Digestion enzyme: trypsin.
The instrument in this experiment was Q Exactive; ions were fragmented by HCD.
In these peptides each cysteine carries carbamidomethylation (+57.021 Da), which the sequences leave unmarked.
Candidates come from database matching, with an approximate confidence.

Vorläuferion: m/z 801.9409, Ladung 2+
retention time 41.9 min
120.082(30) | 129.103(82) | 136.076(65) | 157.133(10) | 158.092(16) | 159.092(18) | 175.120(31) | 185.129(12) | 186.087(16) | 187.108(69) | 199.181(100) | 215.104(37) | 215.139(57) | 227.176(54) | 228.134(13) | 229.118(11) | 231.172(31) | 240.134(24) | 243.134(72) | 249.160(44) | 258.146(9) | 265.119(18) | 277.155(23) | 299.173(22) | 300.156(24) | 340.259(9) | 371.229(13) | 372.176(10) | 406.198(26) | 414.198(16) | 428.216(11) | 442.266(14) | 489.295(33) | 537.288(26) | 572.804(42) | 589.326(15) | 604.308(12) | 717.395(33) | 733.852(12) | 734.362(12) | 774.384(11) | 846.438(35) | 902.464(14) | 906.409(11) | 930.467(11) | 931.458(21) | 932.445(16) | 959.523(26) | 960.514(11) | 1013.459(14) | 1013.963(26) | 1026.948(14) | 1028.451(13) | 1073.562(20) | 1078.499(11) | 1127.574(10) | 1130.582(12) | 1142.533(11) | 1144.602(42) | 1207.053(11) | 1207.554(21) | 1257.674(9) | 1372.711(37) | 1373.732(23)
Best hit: LEKAFQELNAIDVL, high, 99%
Modifications: none
Molecular formula: C73H119N17O23
Bonds covered: 10 of 13
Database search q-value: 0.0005
Precursor neutral mass: 1601.867 Da
Order taken from the database: L1-E2, F5-Q6, V13-L14
Peak assignments: F immonium at 120.08, a2 at 215.14, y2 at 231.17, b2 at 243.13, internal LNA at 299.17, internal AID at 300.16, b3 at 371.23, internal NAID at 414.20, internal ELNA at 428.22, b4 at 442.27, b9²⁺ at 537.29, b10²⁺ at 572.80, b6 at 717.40, b7 at 846.44, b8 at 959.52, b9 at 1073.56, b10-NH3 at 1127.57, b10 at 1144.60, b11 at 1257.67, b12 at 1372.71